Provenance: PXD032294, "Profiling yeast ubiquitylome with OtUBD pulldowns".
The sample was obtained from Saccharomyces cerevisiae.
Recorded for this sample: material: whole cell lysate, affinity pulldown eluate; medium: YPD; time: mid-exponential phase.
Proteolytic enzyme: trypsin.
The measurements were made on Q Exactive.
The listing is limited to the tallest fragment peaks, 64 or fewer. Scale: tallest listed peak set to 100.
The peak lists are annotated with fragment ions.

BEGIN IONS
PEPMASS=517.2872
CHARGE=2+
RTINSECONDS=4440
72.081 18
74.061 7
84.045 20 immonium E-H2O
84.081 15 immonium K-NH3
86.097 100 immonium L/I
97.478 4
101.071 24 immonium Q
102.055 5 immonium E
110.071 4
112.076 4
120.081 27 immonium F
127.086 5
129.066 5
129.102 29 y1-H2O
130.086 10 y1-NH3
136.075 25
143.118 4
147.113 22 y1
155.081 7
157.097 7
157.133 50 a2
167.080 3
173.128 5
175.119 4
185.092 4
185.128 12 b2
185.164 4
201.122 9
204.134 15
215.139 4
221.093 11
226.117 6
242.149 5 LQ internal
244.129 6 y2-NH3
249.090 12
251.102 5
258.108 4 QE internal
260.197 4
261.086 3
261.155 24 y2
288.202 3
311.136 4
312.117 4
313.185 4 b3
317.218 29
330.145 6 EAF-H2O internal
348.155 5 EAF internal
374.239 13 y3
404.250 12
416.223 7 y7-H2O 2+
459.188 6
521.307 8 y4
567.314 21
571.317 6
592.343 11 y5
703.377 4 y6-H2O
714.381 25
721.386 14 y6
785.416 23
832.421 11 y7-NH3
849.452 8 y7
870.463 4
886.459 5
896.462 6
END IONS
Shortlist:
#1 ALQEAFINK (high, 99%)
Modified residues: none
Molecular formula: C47H76N12O14
Monoisotopic mass: 1032.5604 Da
Explained intensity: 57%
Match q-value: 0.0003
Protein: Uncharacterized membrane protein YGL140C (YGL140C, P53120)
Location: 923-931
Organism: Saccharomyces cerevisiae
Precursor neutral mass: 1032.560 Da